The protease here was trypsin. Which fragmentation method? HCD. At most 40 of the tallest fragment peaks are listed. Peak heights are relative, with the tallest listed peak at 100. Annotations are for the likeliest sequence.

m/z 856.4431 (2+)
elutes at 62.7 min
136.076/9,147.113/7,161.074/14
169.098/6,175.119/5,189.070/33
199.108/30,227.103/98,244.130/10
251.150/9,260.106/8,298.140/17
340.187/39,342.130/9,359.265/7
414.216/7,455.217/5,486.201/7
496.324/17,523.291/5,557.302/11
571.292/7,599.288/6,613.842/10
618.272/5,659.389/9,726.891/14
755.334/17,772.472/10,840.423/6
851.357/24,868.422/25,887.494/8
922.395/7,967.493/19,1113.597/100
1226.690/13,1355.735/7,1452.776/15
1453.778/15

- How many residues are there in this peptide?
  The peptide has 15 residues.

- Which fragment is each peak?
  147.113 [y1 +K] | 359.265 [y3 +LV] | 496.324 [y4 +H] | 659.389 [y5 +Y] | 772.472 [y6 +L] | 887.494 [y7 +D] | 1113.597 [y9 +PE] | 557.302 [y9++] | 1226.690 [y10 +L] | 613.842 [y10++] | 1355.735 [y11 +E] | 1452.776 [y12 +P] | 726.891 [y12++] | 189.070 [b2 +GM] | 260.106 [b3 +A] | 486.201 [b5 +PE] | 599.288 [b6 +L] | 922.395 [b9-H2O] | 161.074 [a2] | 571.292 [a6] | 169.098 [int AP] | 199.108 [int PE-CO] | 227.103 [int PE] | 251.150 [int HL] | 298.140 [int APE] | 340.187 [int PEL] | 342.130 [int PED] | 414.216 [int LYH] | 455.217 [int LPED] | 755.334 [int PEDLYH] | 136.076 [immonium Y] | 1453.778 [y12 isotope]

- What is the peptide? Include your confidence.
  GMAPELPEDLYHLVK [near certain]

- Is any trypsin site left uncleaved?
  There are none.